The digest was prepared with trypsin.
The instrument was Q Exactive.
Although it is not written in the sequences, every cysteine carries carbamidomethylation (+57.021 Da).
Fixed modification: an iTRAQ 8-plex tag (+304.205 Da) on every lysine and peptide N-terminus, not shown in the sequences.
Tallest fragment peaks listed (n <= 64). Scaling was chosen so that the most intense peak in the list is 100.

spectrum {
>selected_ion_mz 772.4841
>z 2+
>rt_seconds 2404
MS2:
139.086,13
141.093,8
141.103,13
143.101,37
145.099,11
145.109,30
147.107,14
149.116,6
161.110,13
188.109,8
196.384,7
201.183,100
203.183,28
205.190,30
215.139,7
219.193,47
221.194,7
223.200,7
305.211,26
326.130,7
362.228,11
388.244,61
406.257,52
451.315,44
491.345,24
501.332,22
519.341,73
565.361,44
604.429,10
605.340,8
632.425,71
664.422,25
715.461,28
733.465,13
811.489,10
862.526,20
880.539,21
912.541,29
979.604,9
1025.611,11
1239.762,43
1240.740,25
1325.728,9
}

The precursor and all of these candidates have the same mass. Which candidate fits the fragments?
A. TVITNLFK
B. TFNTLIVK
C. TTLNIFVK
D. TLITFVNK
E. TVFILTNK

The answer is TLITFVNK, option D. How many b and y ions match? 2 for A, 2 for B, 3 for C, 12 for D and 4 for E.

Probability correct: 0.99
Peak annotations: [(215.139, "IT internal"), (305.211, "intact tag"), (406.257, "b1"), (451.315, "y1"), (491.345, "a2"), (501.332, "b2-H2O"), (519.341, "b2"), (565.361, "y2"), (604.429, "a3"), (632.425, "b3"), (664.422, "y3"), (715.461, "b4-H2O"), (733.465, "b4"), (811.489, "y4"), (862.526, "b5-H2O"), (880.539, "b5"), (912.541, "y5"), (979.604, "b6"), (1025.611, "y6")]